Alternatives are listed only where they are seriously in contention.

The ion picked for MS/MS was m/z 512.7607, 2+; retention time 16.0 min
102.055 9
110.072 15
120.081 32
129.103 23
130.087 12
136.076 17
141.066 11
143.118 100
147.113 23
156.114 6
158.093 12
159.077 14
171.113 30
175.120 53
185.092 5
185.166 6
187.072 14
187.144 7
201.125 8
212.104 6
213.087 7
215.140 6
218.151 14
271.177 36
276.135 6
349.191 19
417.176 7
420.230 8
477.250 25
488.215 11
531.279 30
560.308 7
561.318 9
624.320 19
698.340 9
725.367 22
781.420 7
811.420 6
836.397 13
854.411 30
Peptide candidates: {"AVETFGAMAK": "99%"}
Formula: C45H73N11O14S; Theoretical neutral mass: 1023.5059 Da; Error: +0.9 ppm; Matched intensity: 57%; Bonds covered: 8 of 9; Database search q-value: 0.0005; Peptide ends: one end was not made by the enzyme; Residues the ladder does not order: A1-V2
Interpreted peaks: 102.055 = Imm-E; 120.081 = Imm-F; 129.103 = y1-H2O; 130.087 = y1-NH3; 143.118 = a2; 147.113 = y1; 171.113 = b2; 201.125 = y2-NH3; 218.151 = y2; 276.135 = FGA internal; 349.191 = y3; 420.230 = y4; 477.250 = y5; 624.320 = y6; 725.367 = y7; 836.397 = y8-H2O; 854.411 = y8

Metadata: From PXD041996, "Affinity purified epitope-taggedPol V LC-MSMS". Organism of origin: Arabidopsis thaliana. Conditions of this sample: strain: T87 cell line; material: cultured cells; genotype: stably expressing 3xFLAG-10xHis-NRPE1 and GFP; extract: anti-FLAG affinity purified Pol V complex; medium: JPL3 medium. Digest: trypsin. Instrument: Q Exactive, HCD.